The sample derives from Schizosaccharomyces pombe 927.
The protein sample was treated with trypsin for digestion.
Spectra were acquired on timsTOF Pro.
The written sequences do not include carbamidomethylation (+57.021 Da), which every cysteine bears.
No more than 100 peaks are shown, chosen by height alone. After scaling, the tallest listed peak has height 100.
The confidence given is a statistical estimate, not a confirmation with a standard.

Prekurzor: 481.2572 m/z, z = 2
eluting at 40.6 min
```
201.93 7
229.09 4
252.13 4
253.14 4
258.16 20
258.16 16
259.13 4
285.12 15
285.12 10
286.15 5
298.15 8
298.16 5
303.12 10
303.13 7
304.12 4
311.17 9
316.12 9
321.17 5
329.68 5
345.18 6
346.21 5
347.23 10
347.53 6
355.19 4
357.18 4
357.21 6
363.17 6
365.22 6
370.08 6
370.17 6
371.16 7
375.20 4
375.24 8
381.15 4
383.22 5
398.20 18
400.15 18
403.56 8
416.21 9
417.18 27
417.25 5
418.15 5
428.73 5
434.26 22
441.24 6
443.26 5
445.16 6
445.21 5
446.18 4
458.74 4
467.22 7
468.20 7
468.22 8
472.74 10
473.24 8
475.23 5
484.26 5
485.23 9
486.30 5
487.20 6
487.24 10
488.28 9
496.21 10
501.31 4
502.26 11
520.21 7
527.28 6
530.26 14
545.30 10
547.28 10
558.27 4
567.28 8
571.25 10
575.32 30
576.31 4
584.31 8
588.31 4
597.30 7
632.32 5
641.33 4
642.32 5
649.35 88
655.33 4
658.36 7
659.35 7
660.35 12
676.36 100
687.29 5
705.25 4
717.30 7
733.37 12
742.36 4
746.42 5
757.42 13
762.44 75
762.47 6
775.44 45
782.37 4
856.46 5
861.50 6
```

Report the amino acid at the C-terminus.
K, lysine.

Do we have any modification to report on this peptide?
No reportable modification.

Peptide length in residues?
8 residues.

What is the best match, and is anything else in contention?
WVTSNNIK
ID confidence: 98%

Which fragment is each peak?
676.36 = y6+, 775.44 = y7+, 575.32 = y5+, 417.18 = internal TSNN, 258.16 = a2+, 757.42 = y7-H2O+, 571.25 = b5-NH3+, 472.74 = prec-NH3++, 488.28 = y4+, 316.12 = internal SNN, 473.24 = prec-NH3++ 13C, 659.35 = y6-NH3+, 658.36 = y6-H2O+, 357.21 = y3-NH3+, 329.68 = y6-H2O++, 286.15 = b2+

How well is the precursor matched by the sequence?
The mass error is -3.2 ppm, as the calculated m/z is 481.2587.

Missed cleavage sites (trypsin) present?
Zero.

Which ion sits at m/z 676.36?
That's y6+ at m/z 676.36, in other words the last 6 residues (TSNNIK), charge 1+.